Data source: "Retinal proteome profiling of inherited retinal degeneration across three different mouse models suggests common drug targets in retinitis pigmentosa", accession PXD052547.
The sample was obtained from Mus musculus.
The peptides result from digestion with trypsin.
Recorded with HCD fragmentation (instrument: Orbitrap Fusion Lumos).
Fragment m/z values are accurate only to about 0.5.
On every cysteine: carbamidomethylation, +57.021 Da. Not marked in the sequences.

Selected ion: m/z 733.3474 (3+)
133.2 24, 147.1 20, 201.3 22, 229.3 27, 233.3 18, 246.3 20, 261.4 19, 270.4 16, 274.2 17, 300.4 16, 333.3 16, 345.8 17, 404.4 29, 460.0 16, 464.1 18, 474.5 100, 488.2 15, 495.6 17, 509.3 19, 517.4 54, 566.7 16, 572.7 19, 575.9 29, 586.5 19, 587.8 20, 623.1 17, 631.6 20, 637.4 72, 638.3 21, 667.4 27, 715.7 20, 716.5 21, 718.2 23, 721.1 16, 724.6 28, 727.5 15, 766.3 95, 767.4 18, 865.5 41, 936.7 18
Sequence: GCDALNSSLACLAVEYPMVK
Assignment confidence: 99%
Other candidates: none
Calculated monoisotopic mass: 2197.0217 Da; Bonds covered: 11 of 19; Protein: Phosducin (Pdc, Q9QW08); Location: 145-164; Protein's organism: Mus musculus; Observed mass: 2197.020 Da; Residues whose order the peaks leave open: G1-D3, N6-A10, C11-L12, P17-M18
Marked peaks: 147.1 -> y(1), 229.3 -> y(2)-NH3, 246.3 -> y(2), 333.3 -> b(3), 404.4 -> b(4), 474.5 -> y(4), 495.6 -> b(10)^2, 517.4 -> b(5), 623.1 -> b(12)-H2O^2, 637.4 -> y(5), 638.3 -> y(5)+i, 667.4 -> b(13)^2, 727.5 -> precursor-H2O^3, 766.3 -> y(6), 767.4 -> y(6)+i, 865.5 -> y(7), 936.7 -> y(8)